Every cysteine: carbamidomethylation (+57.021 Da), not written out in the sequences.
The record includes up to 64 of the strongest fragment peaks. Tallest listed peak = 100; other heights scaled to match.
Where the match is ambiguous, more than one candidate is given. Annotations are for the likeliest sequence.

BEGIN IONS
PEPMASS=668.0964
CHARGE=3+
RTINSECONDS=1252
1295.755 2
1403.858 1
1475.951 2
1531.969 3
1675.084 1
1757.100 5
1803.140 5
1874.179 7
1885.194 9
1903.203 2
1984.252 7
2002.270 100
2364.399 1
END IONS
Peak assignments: b15 at 1403.858, y14 at 1475.951, y16 at 1675.084, b18 at 1757.100, y18 at 1803.140, y19 at 1874.179, b19 at 1885.194, prec at 2002.270
Ranked matches:
- KAGAAKPRKPAGAAKKPKKV, 90%
PTMs: none; Chemical formula: C90H164N30O21; Mass error: -0.7 ppm; Intensity explained: 90%; Species: Homo sapiens; Precursor neutral mass: 2001.267 Da; Residues whose order the peaks leave open: G3-A4, A5-K6, P7-K15, K16-K18

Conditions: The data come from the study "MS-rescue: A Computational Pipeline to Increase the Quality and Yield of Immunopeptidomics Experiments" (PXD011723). The sample derives from Homo sapiens. Experimental condition: strain: Jurkat; material: cells; health: T-cell acute lymphoblastic leukemia; treatment: lysis with sodium deoxycholate; dose: 0.25% (w/v); extract: HLA class I immunoprecipitation (W6/32); fraction: pooled even fractions. Digestion protocol: none (no protease). Data were collected on Orbitrap Fusion Lumos.